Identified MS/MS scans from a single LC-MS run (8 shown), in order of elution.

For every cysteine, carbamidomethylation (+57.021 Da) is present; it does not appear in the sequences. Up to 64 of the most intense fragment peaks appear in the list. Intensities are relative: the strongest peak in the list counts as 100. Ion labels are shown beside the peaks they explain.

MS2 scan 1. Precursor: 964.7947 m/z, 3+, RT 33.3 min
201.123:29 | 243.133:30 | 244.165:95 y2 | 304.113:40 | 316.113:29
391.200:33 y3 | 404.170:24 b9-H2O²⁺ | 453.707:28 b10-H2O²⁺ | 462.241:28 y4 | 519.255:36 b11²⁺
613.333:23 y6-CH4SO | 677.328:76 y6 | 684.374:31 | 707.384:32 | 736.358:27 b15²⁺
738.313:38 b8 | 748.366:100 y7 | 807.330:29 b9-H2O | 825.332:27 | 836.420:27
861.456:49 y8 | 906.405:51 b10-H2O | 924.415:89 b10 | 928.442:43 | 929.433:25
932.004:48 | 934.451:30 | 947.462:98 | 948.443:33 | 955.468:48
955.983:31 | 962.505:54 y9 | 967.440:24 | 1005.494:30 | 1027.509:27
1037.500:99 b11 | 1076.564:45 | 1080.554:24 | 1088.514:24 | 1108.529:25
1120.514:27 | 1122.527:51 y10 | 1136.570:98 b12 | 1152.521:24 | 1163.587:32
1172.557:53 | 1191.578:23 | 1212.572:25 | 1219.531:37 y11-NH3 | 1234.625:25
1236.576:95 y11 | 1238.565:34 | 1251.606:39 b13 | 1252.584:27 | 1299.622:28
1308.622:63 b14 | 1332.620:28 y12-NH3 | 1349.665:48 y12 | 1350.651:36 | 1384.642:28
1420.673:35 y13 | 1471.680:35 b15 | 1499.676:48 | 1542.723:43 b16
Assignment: AHGGSAQESVLVDGYALNCTIASQAM[+15.9949]PK with an M+1 precursor
ID confidence: confident, 99%
Precursor neutral mass: 2891.362 Da (M+1 peak)

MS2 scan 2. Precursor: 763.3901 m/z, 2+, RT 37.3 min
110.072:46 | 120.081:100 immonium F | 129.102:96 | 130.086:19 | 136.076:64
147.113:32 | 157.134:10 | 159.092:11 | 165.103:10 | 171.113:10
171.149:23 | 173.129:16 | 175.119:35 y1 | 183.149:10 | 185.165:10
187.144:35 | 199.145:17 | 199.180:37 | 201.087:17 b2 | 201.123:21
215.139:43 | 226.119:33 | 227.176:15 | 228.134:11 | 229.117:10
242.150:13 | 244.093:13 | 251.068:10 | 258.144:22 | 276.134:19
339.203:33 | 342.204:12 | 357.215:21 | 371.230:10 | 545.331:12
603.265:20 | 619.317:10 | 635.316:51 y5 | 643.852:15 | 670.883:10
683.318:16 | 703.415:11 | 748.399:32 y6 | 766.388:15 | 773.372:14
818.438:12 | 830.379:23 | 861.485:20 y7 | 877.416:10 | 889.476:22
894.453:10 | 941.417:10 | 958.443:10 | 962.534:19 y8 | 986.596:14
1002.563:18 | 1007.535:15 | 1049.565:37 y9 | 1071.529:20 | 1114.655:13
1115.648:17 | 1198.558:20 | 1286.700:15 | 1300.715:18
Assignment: EAFQSTILPSFER with an M+1 precursor
ID confidence: confident, 99%
Precursor neutral mass: 1524.766 Da (M+1 peak)

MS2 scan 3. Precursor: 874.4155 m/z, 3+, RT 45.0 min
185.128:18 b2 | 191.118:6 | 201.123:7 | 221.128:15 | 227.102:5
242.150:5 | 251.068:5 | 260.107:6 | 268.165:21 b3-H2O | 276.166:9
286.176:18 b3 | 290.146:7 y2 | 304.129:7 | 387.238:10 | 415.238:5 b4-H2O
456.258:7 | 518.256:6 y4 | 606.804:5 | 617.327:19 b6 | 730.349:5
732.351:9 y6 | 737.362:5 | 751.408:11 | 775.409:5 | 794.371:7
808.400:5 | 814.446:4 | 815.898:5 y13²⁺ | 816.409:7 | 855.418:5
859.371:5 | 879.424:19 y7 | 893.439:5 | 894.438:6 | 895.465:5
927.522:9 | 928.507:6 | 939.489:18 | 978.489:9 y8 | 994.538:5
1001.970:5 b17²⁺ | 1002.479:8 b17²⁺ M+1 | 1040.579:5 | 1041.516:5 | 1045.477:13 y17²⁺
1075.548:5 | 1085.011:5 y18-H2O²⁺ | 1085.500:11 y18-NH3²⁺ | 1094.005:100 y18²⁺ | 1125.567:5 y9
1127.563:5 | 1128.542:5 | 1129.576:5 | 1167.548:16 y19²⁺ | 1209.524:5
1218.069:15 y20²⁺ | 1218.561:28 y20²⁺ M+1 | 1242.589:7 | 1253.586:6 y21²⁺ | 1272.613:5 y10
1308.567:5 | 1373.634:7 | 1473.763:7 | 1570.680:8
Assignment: LATFPSNEESRDFFVFDVVEDR with an M+2 precursor
ID confidence: confident, 99%
Precursor neutral mass: 2620.225 Da (M+2 peak)

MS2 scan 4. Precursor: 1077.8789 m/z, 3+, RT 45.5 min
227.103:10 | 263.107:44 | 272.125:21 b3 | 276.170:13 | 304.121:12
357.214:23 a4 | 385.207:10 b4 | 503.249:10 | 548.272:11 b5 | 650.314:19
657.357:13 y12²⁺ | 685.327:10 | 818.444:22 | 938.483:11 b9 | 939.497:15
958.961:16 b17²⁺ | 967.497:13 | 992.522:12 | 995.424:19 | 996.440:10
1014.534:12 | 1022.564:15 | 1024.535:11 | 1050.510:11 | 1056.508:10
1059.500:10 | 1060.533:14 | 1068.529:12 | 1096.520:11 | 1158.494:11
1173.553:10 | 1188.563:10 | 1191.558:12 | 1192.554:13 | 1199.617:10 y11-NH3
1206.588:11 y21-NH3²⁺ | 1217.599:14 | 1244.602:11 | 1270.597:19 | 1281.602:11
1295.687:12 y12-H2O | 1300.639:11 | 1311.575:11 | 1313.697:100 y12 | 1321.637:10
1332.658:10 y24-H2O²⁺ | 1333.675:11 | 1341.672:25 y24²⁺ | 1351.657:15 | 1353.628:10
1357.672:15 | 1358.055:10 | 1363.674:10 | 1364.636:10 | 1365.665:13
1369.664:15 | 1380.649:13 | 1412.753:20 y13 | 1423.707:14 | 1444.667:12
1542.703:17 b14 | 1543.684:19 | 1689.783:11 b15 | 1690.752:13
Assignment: VGDIYPVGHTCDLDFKVPEDINDLVGTLK with an M+2 precursor
ID confidence: probable, 90%
Precursor neutral mass: 3230.615 Da (M+2 peak)

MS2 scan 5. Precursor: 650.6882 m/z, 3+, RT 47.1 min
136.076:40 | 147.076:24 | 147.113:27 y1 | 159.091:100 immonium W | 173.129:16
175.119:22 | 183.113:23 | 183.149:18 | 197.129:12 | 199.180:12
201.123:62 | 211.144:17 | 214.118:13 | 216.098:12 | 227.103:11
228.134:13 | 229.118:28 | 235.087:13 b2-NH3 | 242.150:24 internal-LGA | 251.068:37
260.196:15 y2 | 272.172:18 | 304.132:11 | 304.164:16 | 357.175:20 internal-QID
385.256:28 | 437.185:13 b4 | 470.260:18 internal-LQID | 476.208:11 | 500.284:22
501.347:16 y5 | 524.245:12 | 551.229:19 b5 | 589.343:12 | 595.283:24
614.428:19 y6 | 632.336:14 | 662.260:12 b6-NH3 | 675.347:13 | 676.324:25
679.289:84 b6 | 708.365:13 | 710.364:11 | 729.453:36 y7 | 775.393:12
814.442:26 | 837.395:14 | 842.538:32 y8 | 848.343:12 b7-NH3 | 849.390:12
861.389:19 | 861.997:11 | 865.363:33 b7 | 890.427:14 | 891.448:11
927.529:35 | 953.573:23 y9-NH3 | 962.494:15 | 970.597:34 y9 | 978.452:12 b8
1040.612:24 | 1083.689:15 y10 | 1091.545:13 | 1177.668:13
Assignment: HNNANQWLQIDLGALLK with an M+2 precursor
ID confidence: confident, 99%
Precursor neutral mass: 1949.043 Da (M+2 peak)

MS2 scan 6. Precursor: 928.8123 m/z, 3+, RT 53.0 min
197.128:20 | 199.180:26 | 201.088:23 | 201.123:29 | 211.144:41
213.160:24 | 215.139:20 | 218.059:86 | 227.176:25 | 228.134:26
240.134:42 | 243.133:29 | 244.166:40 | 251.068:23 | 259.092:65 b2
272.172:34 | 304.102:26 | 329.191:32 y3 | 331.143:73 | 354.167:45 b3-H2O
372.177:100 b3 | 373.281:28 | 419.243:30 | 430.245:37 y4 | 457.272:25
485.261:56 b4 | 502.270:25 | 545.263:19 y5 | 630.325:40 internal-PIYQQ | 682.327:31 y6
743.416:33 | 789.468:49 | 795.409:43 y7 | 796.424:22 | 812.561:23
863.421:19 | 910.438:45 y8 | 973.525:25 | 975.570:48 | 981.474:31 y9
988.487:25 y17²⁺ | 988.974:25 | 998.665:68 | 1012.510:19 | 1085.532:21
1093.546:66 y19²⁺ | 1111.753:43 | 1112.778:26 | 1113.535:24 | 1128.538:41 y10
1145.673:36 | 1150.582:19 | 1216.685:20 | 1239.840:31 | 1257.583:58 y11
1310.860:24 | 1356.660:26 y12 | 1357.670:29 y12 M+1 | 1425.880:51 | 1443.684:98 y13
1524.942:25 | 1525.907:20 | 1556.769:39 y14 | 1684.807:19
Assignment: EELLLPIYQQISVEFADLHDTPGR with an M+1 precursor
ID confidence: confident, 98%
Precursor neutral mass: 2783.415 Da (M+1 peak)

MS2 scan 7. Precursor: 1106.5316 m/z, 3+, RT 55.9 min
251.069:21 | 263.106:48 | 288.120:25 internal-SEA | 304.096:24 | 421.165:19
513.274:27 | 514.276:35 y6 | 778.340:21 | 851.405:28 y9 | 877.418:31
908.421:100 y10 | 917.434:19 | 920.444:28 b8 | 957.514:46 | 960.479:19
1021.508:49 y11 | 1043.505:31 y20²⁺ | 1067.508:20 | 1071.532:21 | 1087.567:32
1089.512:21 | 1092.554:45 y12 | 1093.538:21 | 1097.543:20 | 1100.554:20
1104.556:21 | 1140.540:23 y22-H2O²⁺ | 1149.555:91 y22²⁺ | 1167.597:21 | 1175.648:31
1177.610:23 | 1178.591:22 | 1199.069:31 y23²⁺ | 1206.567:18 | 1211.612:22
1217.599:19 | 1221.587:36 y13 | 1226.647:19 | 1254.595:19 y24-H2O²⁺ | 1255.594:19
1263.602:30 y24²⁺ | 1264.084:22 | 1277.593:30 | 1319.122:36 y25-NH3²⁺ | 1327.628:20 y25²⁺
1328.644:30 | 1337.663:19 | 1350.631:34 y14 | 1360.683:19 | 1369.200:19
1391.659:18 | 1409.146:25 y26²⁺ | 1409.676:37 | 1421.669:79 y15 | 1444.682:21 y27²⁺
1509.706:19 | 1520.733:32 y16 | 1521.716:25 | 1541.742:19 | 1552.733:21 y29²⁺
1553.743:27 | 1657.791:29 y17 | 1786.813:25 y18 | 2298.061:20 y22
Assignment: VLSEAYQEVPDWLEHVAEEAIGSSYGPAGGR with an M+1 precursor
ID confidence: confident, 99%
Precursor neutral mass: 3316.573 Da (M+1 peak)

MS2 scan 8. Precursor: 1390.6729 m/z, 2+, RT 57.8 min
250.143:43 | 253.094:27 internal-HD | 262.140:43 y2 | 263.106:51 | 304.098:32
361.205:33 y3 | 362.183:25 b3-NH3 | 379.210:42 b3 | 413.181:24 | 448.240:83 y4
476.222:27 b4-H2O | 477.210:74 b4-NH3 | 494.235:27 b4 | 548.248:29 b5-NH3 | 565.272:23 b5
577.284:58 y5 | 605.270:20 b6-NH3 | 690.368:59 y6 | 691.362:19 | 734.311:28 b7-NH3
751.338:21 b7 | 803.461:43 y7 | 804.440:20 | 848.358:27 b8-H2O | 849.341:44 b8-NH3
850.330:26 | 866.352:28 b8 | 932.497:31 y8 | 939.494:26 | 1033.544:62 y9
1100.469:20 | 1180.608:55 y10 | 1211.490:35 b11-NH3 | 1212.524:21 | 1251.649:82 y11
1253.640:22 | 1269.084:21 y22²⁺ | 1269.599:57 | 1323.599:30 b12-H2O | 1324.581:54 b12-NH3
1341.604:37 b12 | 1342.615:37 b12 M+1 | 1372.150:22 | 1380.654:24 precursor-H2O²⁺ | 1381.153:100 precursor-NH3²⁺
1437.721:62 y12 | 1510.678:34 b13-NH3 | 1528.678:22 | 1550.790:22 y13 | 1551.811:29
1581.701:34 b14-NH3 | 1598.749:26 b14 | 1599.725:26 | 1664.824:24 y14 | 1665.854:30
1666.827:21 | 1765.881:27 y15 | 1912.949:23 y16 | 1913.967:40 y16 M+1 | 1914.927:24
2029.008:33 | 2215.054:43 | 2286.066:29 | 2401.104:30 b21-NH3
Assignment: QLHDAGEDFTNLWAFTELLESVDK with an M+2 precursor
ID confidence: probable, 95%
Precursor neutral mass: 2779.331 Da (M+2 peak)

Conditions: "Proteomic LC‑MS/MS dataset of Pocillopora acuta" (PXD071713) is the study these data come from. Sample origin: Pocillopora acuta. The study asks which coral proteins change at the onset of metamorphosis, from swimming planula to the metamorphosis-committed settler (stage 4). Pools of larvae from distinct brooding Pocillopora acuta parent colonies were sampled at both stages to consider maternal carry-over effects. The sample: material: whole larvae (pool of 10); time: stage 4 settler. Proteins were digested with trypsin. MS instrument: Q Exactive HF | fragmentation: HCD.